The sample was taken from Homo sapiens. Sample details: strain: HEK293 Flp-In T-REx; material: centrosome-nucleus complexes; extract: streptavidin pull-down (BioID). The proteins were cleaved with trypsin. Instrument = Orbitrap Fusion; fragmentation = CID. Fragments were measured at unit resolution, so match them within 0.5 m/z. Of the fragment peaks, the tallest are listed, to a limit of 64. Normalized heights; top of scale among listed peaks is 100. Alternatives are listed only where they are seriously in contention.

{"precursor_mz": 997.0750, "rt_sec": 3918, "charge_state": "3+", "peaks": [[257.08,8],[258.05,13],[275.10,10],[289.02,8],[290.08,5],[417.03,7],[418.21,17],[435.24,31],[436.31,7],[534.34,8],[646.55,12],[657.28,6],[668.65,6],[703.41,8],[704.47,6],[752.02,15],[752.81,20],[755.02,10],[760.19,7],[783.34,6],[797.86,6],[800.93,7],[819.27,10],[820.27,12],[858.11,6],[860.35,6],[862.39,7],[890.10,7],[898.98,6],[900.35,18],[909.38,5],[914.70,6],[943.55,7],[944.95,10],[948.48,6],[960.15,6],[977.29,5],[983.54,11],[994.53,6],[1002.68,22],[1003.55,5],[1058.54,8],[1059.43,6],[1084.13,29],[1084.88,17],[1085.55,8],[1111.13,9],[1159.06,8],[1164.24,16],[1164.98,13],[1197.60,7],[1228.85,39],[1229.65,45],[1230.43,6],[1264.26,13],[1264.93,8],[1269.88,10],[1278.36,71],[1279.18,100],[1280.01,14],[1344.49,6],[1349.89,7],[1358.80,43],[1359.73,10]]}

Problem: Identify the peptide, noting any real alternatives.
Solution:
- KGEEEVTAVDGYETDHQDYC[Carbamidomethyl]EVC[Carbamidomethyl]QQ (confidence 0.99)

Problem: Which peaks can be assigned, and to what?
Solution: y2 (275.10), y3 (435.24), y4 (534.34), y9 (1229.65), b9 (943.55), b10 (1058.54), b14^2+ (755.02), b17^2+ (944.95), b18^2+ (1002.68), b19^2+ (1084.13), b20^2+ (1164.24), b21^2+ (1228.85), b22^2+ (1278.36), y2-H2O (257.08), y2-NH3 (258.05), y3-NH3 (418.21), y3 M+1 (436.31), b10 M+1 (1059.43)

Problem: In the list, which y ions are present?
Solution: y2, y3, y4 and y9.

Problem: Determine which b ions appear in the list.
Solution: b9, b10, b14, b17, b18, b19, b20, b21 and b22.

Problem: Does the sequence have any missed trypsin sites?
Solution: missed=1; after K1.